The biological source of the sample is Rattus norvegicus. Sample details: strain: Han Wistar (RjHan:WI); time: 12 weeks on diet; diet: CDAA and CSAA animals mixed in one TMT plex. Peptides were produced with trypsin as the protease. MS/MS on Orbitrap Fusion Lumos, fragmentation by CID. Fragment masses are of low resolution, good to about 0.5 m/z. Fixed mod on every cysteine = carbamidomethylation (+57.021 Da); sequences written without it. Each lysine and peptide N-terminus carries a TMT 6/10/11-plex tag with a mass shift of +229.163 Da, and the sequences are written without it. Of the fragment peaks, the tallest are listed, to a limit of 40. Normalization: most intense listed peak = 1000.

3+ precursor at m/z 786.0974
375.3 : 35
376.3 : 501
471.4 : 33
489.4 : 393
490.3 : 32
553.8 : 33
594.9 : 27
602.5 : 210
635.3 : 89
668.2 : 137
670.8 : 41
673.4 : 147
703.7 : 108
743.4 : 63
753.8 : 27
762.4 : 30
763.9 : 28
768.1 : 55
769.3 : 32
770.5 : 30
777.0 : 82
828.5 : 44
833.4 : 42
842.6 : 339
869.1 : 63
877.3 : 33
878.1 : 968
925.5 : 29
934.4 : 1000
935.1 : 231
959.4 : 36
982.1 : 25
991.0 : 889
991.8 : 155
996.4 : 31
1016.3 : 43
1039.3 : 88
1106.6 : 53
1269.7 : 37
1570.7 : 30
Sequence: QSQGISEFYADDIALLK
Certainty: 0.99
Next best: n/a
Explained intensity: 82%
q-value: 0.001
Precursor neutral mass: 2355.270 Da
Interpreted peaks: 376.3 = y1 | 471.4 = y2-H2O | 489.4 = y2 | 490.3 = y2 iso1 | 553.8 = b8++ | 602.5 = y3 | 635.3 = b9++ | 670.8 = b10++ | 673.4 = y4 | 743.4 = b5 | 763.9 = y11++ | 777.0 = b12-H2O++ | 833.4 = b13-H2O++ | 842.6 = b13++ | 869.1 = b14-H2O++ | 878.1 = b14++ | 925.5 = b15-H2O++ | 934.4 = b15++ | 959.4 = b7 | 982.1 = b16-H2O++ | 991.0 = b16++ | 1106.6 = b8 | 1269.7 = b9 | 1570.7 = b12